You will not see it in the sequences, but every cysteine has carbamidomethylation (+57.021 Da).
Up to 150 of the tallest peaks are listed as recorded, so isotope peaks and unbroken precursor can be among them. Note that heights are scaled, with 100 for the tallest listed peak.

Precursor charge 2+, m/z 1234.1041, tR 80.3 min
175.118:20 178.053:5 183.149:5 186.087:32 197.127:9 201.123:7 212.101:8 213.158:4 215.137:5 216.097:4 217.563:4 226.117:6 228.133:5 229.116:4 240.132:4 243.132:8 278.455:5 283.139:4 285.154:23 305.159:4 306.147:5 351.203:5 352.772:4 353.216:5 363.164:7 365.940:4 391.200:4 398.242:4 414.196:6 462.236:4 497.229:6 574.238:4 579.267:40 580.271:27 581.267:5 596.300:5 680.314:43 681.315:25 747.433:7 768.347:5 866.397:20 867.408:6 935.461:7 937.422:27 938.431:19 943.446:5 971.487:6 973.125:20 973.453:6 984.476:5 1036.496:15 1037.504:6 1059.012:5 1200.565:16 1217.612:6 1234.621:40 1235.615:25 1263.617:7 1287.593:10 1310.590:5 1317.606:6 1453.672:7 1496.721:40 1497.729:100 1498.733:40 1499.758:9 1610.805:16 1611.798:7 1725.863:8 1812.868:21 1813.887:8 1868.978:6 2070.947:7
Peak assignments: {"175.12": "y1", "579.27": "y4", "680.31": "y5", "866.40": "y6", "937.42": "y7", "1036.50": "y8", "1496.72": "y12", "186.09": "b2", "285.15": "b3", "398.24": "b4", "305.16": "y2-NH3", "580.27": "y4 13C", "681.32": "y5 13C", "867.41": "y6 13C", "938.43": "y7 13C", "1037.50": "y8 13C"}
Possible identities:
  GQVLEESDLPLSYVAWTPCFR (prob. 99%)
Modifications: only the fixed ones; Elemental formula: C112H167N27O34S; Monoisotopic mass: 2466.1889 Da; Matched intensity: 39%; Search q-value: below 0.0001; Protein's organism: Phaeodactylum tricornutum

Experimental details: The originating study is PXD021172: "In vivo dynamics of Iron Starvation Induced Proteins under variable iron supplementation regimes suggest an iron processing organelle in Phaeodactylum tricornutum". The sample material stems from Phaeodactylum tricornutum. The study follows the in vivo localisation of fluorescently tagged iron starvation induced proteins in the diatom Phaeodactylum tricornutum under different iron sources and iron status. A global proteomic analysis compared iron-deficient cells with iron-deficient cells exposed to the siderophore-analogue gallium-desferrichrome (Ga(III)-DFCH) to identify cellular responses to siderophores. Sample conditions: material: cells. Digestion was done with trypsin. The mass spectrometer used for acquisition was Q Exactive Plus.